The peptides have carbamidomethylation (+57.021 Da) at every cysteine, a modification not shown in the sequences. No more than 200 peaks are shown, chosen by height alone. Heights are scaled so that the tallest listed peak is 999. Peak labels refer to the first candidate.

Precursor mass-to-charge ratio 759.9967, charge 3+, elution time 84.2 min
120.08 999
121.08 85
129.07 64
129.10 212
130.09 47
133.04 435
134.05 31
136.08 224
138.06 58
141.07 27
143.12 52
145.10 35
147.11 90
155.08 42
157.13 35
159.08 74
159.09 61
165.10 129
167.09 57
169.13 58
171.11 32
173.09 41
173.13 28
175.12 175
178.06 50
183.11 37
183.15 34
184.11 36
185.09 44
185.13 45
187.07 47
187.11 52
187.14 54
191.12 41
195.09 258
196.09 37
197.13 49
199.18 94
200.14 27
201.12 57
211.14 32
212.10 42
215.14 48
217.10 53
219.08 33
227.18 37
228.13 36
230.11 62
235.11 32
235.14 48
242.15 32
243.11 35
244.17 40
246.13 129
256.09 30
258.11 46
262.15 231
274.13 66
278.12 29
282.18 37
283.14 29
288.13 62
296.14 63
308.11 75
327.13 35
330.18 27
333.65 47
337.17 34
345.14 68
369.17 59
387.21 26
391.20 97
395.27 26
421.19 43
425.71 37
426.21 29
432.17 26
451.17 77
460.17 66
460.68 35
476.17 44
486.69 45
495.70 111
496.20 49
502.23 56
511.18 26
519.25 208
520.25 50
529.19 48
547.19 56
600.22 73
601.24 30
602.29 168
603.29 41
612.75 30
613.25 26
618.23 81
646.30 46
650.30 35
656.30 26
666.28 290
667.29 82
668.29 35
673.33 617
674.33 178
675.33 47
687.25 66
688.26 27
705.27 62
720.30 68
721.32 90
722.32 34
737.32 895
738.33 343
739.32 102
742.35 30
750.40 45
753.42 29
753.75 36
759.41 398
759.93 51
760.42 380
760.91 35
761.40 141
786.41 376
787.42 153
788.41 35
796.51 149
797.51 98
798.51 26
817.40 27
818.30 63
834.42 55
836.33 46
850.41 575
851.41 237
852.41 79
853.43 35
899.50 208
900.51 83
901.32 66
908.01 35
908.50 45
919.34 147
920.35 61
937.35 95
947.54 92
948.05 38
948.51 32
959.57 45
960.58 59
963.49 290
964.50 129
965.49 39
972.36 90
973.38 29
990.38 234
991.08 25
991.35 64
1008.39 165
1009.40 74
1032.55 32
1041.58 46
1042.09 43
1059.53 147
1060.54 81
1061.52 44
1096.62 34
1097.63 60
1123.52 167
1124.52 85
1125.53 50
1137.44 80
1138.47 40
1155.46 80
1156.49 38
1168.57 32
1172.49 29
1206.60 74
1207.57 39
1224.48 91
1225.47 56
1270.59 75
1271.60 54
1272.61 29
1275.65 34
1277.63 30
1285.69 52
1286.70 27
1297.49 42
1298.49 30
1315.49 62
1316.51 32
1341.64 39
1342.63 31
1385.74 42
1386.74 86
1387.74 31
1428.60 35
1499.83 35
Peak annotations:
y1	175.12
y2	262.15
y3	391.20
y4	519.25
y5	666.28
y5(2+)	333.65
y6	737.32
y6(2+)	369.17
y7	850.41
y7(2+)	425.71
y8	963.49
y9	1123.52
y10	1270.59
y11	1341.64
b2	129.07
b3	230.11
b4	345.14
b5	432.17
b6	547.19
b7	618.23
b8	705.27
b10	937.35
b11	1008.39
b12	1155.46
b13	1315.49
y4-17	502.23
y5-64	602.29
y6-64	673.33
y6-17	720.30
y7-64	786.41
y8-64	899.50
y9-64	1059.53
y10-64	1206.60
y11-64	1277.63
b3-18	212.10
b4-18	327.13
b6-18	529.19
b7-18	600.22
b8-18	687.25
b9-18	818.30
b10-18	919.34
b11-18	990.38
b12-18	1137.44
b13-18	1297.49
int GT-18	141.07
int TA-28	145.10
int TA-18	155.08
int IA-28	157.13
int GT	159.08
int TA	173.09
int IA	185.13
int DA	187.07
int LI-28	199.18
int SM	219.08
int LI	227.18
int QE	258.11
int FC	308.11
int CLI	387.21
int FCL	421.19
imm F	120.08
imm C(cam)	133.04
imm F 13C	121.08
imm C(cam) 13C	134.05
y7(2+) 13C	426.21
y4 13C	520.25
y5-64 13C	603.29
y5 13C	667.29
y5 13C2	668.29
y6-64 13C	674.33
y6-64 13C2	675.33
b8-18 13C	688.26
y6 13C	738.33
y7-64 13C	787.42
y7-64 13C2	788.41
y7 13C	851.41
y7 13C2	852.41
y8-64 13C	900.51
b10-18 13C	920.35
y8 13C	964.50
b11 13C	1009.40
y9-64 13C	1060.54
y9 13C	1124.52
y9 13C2	1125.53
b13-18 13C	1298.49
y11 13C	1342.63
Interpretation: AGTDSDASMTAFCLIAM(+15.99)QESR (confidence 99%)
PTMs: oxidation on M17 | Mass error: -1.3 ppm | Cleavages seen: 18 of 20 | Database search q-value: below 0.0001 | Protein: Complement C3 (LOC127354389, A0A8C4HN87) | Observed mass: 2276.968 Da | Order not shown by the fragments: A1-G2, M9-T10

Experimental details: Species of origin: Dicentrarchus labrax. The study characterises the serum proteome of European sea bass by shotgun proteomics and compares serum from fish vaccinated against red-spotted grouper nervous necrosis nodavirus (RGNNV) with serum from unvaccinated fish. Experimental condition: material: blood serum. The proteins underwent trypsin digestion. Mass spectrometer used: Orbitrap Exploris 480.